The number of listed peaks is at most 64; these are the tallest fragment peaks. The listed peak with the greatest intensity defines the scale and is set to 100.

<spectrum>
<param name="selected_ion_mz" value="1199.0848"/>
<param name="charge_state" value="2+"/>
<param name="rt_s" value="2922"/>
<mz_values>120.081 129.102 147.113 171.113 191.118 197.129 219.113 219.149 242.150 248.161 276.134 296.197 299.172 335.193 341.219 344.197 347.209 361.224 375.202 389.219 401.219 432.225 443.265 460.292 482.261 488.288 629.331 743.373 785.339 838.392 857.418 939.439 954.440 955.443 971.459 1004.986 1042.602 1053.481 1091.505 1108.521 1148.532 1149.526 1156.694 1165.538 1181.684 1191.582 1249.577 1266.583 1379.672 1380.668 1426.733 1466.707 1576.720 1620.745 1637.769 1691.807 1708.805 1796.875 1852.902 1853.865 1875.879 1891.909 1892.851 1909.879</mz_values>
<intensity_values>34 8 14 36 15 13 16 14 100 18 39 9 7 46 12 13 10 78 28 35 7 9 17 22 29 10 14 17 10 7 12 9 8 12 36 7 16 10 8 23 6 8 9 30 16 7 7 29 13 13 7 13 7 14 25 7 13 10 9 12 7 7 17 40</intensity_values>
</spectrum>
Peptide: LGAFVGGSAGNSLTGHNNNFFSTK
Estimated confidence: firm
PTMs: none
Formula: C105H157N31O34
Mass error: +1.7 ppm
Explained intensity: 75%
Bonds covered: 19 of 23
Neutral mass: 2396.155 Da
Order not fixed by the main ion series: L1-G2, G6-S8, G10-N11
Annotated peaks:
147.11	y1
248.16	y2
335.19	y3
482.26	y4
629.33	y5
743.37	y6
857.42	y7
971.46	y8
1108.52	y9
1165.54	y10
1266.58	y11
1379.67	y12
1466.71	y13
1637.77	y15
1708.81	y16
1909.88	y19
955.44	y19²⁺
1004.99	y20²⁺
171.11	b2
242.15	b3
389.22	b4
488.29	b5
129.10	y1-H2O
954.44	y8-NH3
1620.75	y15-NH3
1892.85	y19-NH3
361.22	a4
460.29	a5
191.12	AF-CO internal
219.11	AF internal
276.13	GAF internal
375.20	GAFV internal
120.08	Imm-F
1380.67	y12+i

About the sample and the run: Sample species: Homo sapiens. The sample: clinical group: histologically normal; time: adult; material: monocytes; extract: basic reversed-phase peptide fractionation; method: basic reversed-phase fractionation, LTQ Orbitrap Elite; fraction: 05. Frag. method: HCD.